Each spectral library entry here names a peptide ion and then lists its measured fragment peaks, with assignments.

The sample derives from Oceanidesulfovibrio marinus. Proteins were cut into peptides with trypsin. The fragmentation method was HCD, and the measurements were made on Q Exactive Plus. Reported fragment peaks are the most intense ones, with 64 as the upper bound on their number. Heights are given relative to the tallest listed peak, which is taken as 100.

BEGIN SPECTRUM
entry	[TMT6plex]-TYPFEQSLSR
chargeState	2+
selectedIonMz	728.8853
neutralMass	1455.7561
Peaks
(101.07,5.8) (imm Q),
(112.09,8.1) (imm R-17),
(136.08,11.2) (imm Y),
(158.09,16.5) (y1-17),
(173.15,11.6),
(175.12,77.9) (y1),
(175.16,7.1),
(176.16,21.7),
(182.34,12.8),
(182.35,9.6),
(182.47,5.9),
(188.16,8.8),
(198.09,5.6),
(202.12,6.3),
(220.76,6.9),
(230.17,100.0) (cleaved tag),
(245.12,21.8) (y2-17),
(248.18,11.4),
(262.15,8.1) (y2),
(287.19,11.8),
(296.17,8.1),
(303.22,22.1) (a1),
(321.16,7.1),
(331.22,87.3) (b1),
(338.18,39.3),
(358.21,6.6) (y3-17),
(361.21,8.9),
(370.20,7.2),
(434.73,9.8),
(466.29,19.1) (a2),
(476.27,9.1) (b2-18),
(494.28,62.3) (b2),
(542.27,6.3),
(590.33,20.6) (y5),
(707.38,24.7),
(714.38,6.8),
(720.38,69.7),
(738.40,10.1) (b4),
(739.40,11.3),
(764.40,5.8),
(867.44,16.0) (b5),
(868.45,22.1),
(877.49,6.7),
(878.48,6.7),
(963.49,32.1) (y8),
(964.49,67.7),
(990.57,5.5),
(996.50,9.3),
(1065.53,7.7),
(1082.53,5.8) (b7),
(1083.54,10.4),
(1096.58,7.1),
(1119.61,7.2),
(1120.62,13.9),
(1126.55,12.1) (y9),
(1127.56,40.5),
(1196.62,8.9),
(1228.61,25.7),
(1282.63,6.5),
(1283.64,12.4),
(1285.63,6.1),
(1299.65,51.8),
(1300.65,58.8),
(1303.65,38.8)
END SPECTRUM
Est. probability: 99%

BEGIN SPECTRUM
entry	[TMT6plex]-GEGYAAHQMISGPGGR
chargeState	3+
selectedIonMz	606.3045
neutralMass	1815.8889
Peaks
(101.07,8.7) (imm Q),
(110.07,100.0) (imm H),
(112.09,4.5) (imm R-17),
(136.08,7.3) (imm Y),
(155.09,4.6),
(156.08,6.6),
(158.09,4.7) (y1-17),
(167.06,3.9),
(175.12,20.3) (y1),
(209.10,4.2) (AH internal),
(220.30,10.4),
(221.08,6.9),
(225.04,9.7),
(230.17,23.1) (cleaved tag),
(239.09,12.9),
(248.18,7.3),
(266.12,8.0) (HQ internal),
(295.10,3.5),
(299.06,6.0),
(301.21,3.5),
(333.67,5.4),
(369.19,3.7) (y4-17),
(376.27,17.3),
(386.21,7.3) (y4),
(442.72,3.4) (y9-18(2+)),
(443.23,14.3) (y5),
(444.23,10.7),
(447.31,3.5),
(458.23,26.7) (b7(2+)),
(466.74,18.9),
(487.27,3.3),
(491.30,3.9),
(499.30,9.8),
(502.74,6.1),
(506.21,4.6),
(508.26,7.3),
(520.26,9.1) (y10(2+)),
(522.26,52.2) (b8(2+)),
(529.29,13.0),
(530.27,33.9) (y6),
(542.31,9.7),
(563.27,3.3),
(573.35,9.9),
(573.85,23.4),
(574.33,48.1),
(577.32,11.6),
(584.97,5.4),
(587.78,15.0) (b9(2+)),
(588.36,4.0),
(596.29,6.2),
(597.25,3.5),
(597.75,3.8),
(600.63,13.6) (p-17(3+)),
(636.32,11.7) (b4),
(643.35,25.6) (y7),
(666.34,3.5),
(707.35,28.5) (b5),
(719.40,3.5),
(750.40,4.2) (a6),
(774.39,37.0) (y8),
(778.39,54.6) (b6),
(885.43,7.9) (y9-17),
(902.45,28.4) (y9),
(915.45,5.9) (b7)
END SPECTRUM
Est. probability: 99%

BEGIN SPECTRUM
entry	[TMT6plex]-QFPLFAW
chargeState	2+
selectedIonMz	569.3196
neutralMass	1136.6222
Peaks
(120.08,82.1) (imm F),
(132.08,3.1),
(146.06,6.8),
(159.09,21.2) (imm W),
(183.15,1.7) (PL-28 internal),
(187.09,2.1) (y1-18),
(188.07,100.0),
(191.12,5.3) (FA-28 internal),
(205.10,65.7) (y1),
(211.14,2.1) (PL internal),
(219.11,3.6) (FA internal),
(220.30,2.3),
(220.31,3.1),
(230.13,2.7),
(230.17,4.0) (cleaved tag),
(239.15,1.1),
(253.15,1.5),
(258.12,1.7) (y2-18),
(276.12,1.1),
(276.13,29.0) (y2),
(301.68,16.1),
(330.23,4.5) (a1),
(358.23,21.4) (b1),
(477.30,5.8) (a2),
(504.29,2.1),
(505.30,52.6) (b2),
(602.35,5.8) (b3),
(687.44,12.2) (a4),
(714.43,2.7),
(715.43,61.2) (b4),
(834.51,13.0) (a5),
(861.51,1.6),
(862.50,26.3) (b5),
(905.54,1.9) (a6),
(933.54,9.6) (b6)
END SPECTRUM
Est. probability: 99%

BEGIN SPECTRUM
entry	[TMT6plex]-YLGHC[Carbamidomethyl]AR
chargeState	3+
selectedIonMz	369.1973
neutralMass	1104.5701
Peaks
(110.07,100.0) (imm H),
(112.09,3.4) (imm R-17),
(115.09,1.6),
(116.07,2.7),
(120.08,1.8),
(133.04,6.4) (imm C(cam)),
(136.08,4.6) (imm Y),
(149.02,3.2),
(149.04,14.2),
(158.09,6.8) (y1-17),
(167.06,23.0),
(167.09,2.9) (GH-28 internal),
(175.12,21.1) (y1),
(178.06,1.6),
(183.12,1.6),
(195.09,2.6) (GH internal),
(204.08,3.9) (C[Carbamidomethyl]A-28 internal),
(221.57,3.7),
(225.04,3.3),
(226.04,1.8),
(229.13,2.6) (y2-17),
(230.17,18.3) (cleaved tag),
(232.07,4.8) (C[Carbamidomethyl]A internal),
(246.16,15.3) (y2),
(248.18,2.8),
(255.65,2.2),
(257.00,4.0),
(263.19,1.7),
(263.68,2.4),
(264.18,4.1),
(269.65,1.9),
(272.13,29.6) (y4(2+)),
(281.05,2.8),
(283.12,3.5),
(298.10,1.6) (HC[Carbamidomethyl] internal),
(299.06,19.0),
(300.64,3.9) (y5(2+)),
(327.08,8.0),
(329.86,2.1),
(336.70,11.6),
(339.20,2.5),
(347.19,1.9),
(350.70,4.5) (b4(2+)),
(357.18,1.8) (y6(2+)),
(363.19,2.1) (p-18(3+)),
(365.24,9.7) (a1),
(376.27,3.5),
(389.16,6.6) (y3-17),
(393.23,32.3) (b1),
(406.19,64.7) (y3),
(416.72,3.0),
(427.20,2.2),
(432.74,2.7),
(433.30,5.0),
(478.32,1.8) (a2),
(506.32,15.0) (b2),
(519.35,2.4),
(543.25,9.5) (y4),
(562.33,2.0),
(563.34,53.9) (b3),
(600.27,11.0) (y5),
(672.40,1.6) (a4),
(700.40,2.0) (b4),
(713.35,2.7) (y6)
END SPECTRUM
Est. probability: 99%

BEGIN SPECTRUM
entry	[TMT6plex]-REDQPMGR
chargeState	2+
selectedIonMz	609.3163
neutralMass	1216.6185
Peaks
(112.09,4.6) (imm R-17),
(113.07,1.8),
(149.04,4.8),
(152.32,3.9),
(152.33,3.7),
(152.45,1.9),
(152.46,1.7),
(157.11,3.5) (y1-18),
(158.09,2.2) (y1-17),
(167.06,7.0),
(175.12,16.1) (y1),
(176.16,2.0),
(215.11,1.6) (y2-17),
(220.18,4.4),
(221.08,10.0),
(225.04,4.7),
(230.17,4.4) (cleaved tag),
(232.14,2.7) (y2),
(239.09,25.7),
(268.98,2.2),
(281.05,3.0),
(285.01,14.0),
(299.06,21.2),
(303.15,1.6),
(315.67,2.1),
(344.25,6.3),
(344.98,2.3),
(355.07,100.0),
(373.08,5.9),
(379.70,2.0) (b4(2+)),
(386.27,7.9) (b1),
(400.99,2.5),
(415.04,8.4),
(419.00,6.0),
(443.21,2.4) (y4-17),
(460.23,7.7) (y4),
(489.05,2.1),
(493.75,2.2) (b6(2+)),
(515.31,3.5) (b2),
(522.24,2.0),
(530.25,2.5),
(530.75,4.1),
(531.27,13.2),
(532.34,2.9),
(558.36,2.5),
(570.28,9.6),
(571.27,10.8) (y5-17),
(579.30,23.0),
(588.29,53.5) (y5),
(588.81,5.0),
(592.29,4.3),
(600.31,12.3) (p-18(2+)),
(600.80,96.0) (p-17(2+)),
(613.31,7.5) (b3-17),
(629.34,2.8),
(630.34,53.3) (b3),
(703.32,4.5) (y6),
(741.37,3.0) (b4-17),
(758.40,4.5) (b4),
(832.36,5.9) (y7),
(1042.48,1.6),
(1043.51,4.9) (b7),
(1060.52,2.3),
(1061.52,5.4)
END SPECTRUM
Est. probability: 99%